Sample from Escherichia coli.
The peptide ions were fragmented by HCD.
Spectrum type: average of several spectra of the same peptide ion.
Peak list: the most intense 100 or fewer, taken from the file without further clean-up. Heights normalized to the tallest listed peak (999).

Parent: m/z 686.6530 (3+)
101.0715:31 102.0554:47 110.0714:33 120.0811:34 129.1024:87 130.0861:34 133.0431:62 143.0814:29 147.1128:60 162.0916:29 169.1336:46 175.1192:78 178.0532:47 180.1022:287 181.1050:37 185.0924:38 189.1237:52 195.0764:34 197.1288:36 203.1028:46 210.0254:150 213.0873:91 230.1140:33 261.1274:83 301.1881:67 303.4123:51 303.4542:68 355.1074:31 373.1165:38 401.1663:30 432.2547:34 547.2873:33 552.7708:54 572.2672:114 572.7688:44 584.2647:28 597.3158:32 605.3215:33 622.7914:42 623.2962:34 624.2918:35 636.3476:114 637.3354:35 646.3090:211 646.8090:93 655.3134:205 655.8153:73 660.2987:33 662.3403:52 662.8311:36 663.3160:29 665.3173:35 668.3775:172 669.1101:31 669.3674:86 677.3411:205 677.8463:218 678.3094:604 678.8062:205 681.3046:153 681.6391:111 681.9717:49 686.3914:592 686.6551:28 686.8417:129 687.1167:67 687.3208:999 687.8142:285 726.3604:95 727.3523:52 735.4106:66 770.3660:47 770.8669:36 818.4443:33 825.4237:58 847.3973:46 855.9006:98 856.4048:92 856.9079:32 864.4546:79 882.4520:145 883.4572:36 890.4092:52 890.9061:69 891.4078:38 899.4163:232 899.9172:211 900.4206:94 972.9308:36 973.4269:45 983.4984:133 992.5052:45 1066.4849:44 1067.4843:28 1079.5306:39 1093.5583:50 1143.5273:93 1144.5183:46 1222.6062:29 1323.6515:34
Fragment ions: 101.0715 is imm. Q, 102.0554 is imm. E, 120.0811 is imm. F, 175.1192 is y1, 197.1288 is b2-64, 261.1274 is b2, 432.2547 is y3, 547.2873 is y9(2+), 636.3476 is y5, 662.3403 is y11(2+), 662.8311 is y11(2+) isotope, 665.3173 is precursor-64(3+), 686.6551 is precursor(3+), 735.4106 is y6, 770.3660 is y13(2+), 770.8669 is y13(2+) isotope, 855.9006 is y15(2+), 856.4048 is y15(2+) isotope, 856.9079 is y15(2+) 2nd isotope, 864.4546 is y7, 890.4092 is y16-18(2+), 890.9061 is y16-17(2+), 891.4078 is y16-17(2+) isotope, 899.4163 is y16(2+), 899.9172 is y16(2+) isotope, 900.4206 is y16(2+) 2nd isotope, 972.9308 is y17(2+), 973.4269 is y17(2+) isotope, 992.5052 is y8, 1093.5583 is y9, 1222.6062 is y10, 1323.6515 is y11
First choice: IM(ox)SGNSETETQEVGFKER (firm, 99%)
Theoretical neutral mass: 2056.9371 Da | Bonds covered: 13 of 17 | Protein match: Putative galactitol utilization operon repressor (gatR, P36930) | Position in protein: 61-78 | Order taken from the database: G4-N5, S6-E7, G14-F15, K16-E17